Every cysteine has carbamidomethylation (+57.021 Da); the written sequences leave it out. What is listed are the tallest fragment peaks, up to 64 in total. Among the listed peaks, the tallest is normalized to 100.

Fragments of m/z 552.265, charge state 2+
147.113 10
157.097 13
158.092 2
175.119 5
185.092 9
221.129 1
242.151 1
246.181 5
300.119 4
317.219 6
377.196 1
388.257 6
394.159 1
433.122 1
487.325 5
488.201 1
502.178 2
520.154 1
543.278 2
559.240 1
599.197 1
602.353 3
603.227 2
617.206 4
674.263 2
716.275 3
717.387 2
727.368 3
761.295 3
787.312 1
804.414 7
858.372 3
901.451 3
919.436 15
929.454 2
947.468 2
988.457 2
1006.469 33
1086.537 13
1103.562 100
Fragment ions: 147.113 y1; 157.097 a2; 185.092 b2; 242.151 VAA internal; 246.181 y2; 300.119 b3; 317.219 y3; 388.257 y4; 433.122 DSDD internal; 487.325 y5; 502.178 b5; 599.197 b6-H2O; 602.353 y6; 617.206 b6; 716.275 b7; 787.312 b8; 804.414 y8; 919.436 y9; 988.457 y10-H2O; 1006.469 y10
Rank 1: PSDSDDVAAVK
Assignment confidence: firm, 99%
Molecular formula: C45H74N12O20; Intensity explained: 47%; Backbone bonds with an ion: 9 of 10; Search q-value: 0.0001; From protein: Cytosolic carboxypeptidase 1 (ccpp-1, O76373); Residues: 2-12; Measured neutral mass: 1102.515 Da; Residues whose order the peaks leave open: S4-D5

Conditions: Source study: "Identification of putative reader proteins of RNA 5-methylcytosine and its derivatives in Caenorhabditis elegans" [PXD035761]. Sampled organism(s): Caenorhabditis elegans. Conditions of this sample: material: whole worm lysate, RNA bait pulldown; time: gravid adult; medium: NGM plates with E. coli HB101. Proteolysis was carried out with trypsin. The peptides were measured on Q Exactive. Fragment peaks have been charge-reduced to 1+ wherever their charge could be determined.